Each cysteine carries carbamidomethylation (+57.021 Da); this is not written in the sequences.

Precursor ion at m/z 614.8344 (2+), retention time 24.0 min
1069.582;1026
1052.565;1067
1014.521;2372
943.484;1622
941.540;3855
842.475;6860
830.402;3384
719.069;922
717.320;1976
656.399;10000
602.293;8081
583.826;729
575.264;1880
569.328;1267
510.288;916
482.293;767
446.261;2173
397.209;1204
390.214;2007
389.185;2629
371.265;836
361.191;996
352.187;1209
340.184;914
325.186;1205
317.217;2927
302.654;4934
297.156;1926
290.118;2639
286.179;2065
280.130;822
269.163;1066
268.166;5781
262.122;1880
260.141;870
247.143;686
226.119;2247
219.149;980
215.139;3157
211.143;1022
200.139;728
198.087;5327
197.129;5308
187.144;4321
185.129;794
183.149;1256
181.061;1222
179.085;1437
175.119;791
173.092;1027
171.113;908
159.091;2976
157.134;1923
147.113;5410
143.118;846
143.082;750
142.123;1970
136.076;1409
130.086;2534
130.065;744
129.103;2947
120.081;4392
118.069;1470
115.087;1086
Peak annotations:
* 147.113 = y1+ +K
* 390.214 = y3+ +GW
* 602.293 = y5+ +PD
* 717.320 = y6+ +D
* 830.402 = y7+ +L
* 943.484 = y8+ +I
* 1014.521 = y9+ +A
* 215.139 = b2+ +IT
* 286.179 = b3+ +A
* 129.103 = y1-H2O+
* 130.086 = y1-NH3+
* 197.129 = b2-H2O+
* 268.166 = b3-H2O+
* 187.144 = a2+
* 159.091 = W immonium
First choice: ITAILDPDGWK (very strong)
Modifications: none
Molecular formula: C57H89N13O17
Explained intensity: 37%
Measured neutral mass: 1227.654 Da

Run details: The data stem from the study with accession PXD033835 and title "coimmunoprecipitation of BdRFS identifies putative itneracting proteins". Sampled organism(s): Brachypodium distachyon. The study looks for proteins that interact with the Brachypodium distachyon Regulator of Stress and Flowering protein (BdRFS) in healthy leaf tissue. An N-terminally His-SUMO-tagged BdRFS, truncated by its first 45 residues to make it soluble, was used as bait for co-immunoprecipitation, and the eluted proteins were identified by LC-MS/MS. Sample details: material: leaf; health: healthy; extract: co-immunoprecipitation eluate, in-gel trypsin digest. Enzyme: trypsin. Precursors were fragmented using HCD; instrument: Q Exactive HF.